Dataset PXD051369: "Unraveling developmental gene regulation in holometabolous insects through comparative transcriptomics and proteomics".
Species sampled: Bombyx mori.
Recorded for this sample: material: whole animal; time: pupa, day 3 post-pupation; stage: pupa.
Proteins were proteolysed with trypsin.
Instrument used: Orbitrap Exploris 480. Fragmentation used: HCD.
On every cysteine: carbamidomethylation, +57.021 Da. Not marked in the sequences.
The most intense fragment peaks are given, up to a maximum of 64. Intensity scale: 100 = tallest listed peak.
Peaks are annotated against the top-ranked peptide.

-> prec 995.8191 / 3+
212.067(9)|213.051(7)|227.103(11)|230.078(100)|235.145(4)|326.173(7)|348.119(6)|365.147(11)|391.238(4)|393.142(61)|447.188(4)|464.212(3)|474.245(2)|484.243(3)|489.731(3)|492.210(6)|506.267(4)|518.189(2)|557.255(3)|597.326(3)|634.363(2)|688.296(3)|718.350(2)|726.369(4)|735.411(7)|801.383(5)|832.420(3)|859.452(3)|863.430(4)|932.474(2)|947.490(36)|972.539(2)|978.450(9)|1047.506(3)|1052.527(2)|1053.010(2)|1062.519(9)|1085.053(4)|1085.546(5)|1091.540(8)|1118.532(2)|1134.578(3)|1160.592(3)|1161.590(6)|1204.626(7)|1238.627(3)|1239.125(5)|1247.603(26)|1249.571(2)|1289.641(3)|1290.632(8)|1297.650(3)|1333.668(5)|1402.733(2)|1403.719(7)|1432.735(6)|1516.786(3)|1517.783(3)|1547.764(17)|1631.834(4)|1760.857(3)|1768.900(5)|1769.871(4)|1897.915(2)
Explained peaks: 391.238: y(3), 506.267: y(4), 634.363: y(5), 735.411: y(6), 947.490: y(8), 474.245: y(8)++, 1062.519: y(9), 1161.590: y(10), 1290.632: y(11), 1403.719: y(12), 1516.786: y(13), 1631.834: y(14), 1768.900: y(15), 1897.915: y(16), 1085.053: y(19)++, 1134.578: y(20)++, 230.078: b(2), 393.142: b(3), 492.210: b(4), 832.420: y(7)-H2O, 1238.627: y(22)-H2O++, 1239.125: y(22)-NH3++, 212.067: b(2)-H2O, 213.051: b(2)-NH3, 365.147: a(3), 227.103: int. PE, 326.173: int. VPE, 484.243: int. PEVSA, 557.255: int. PDTKD, 597.326: int. PEVSAL, 688.296: int. PDTKDM, 1085.546: y(19)++ isotope, 1517.783: y(13) isotope
Top hit: DNYVPEVSALEHDIIEVDPDTKDMLK
Confidence: high, 99%
PTMs: none
Share of listed intensity explained: 69%
Cleavages seen: 18 of 25
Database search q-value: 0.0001
Species: Bombyx mori
Observed mass: 2984.435 Da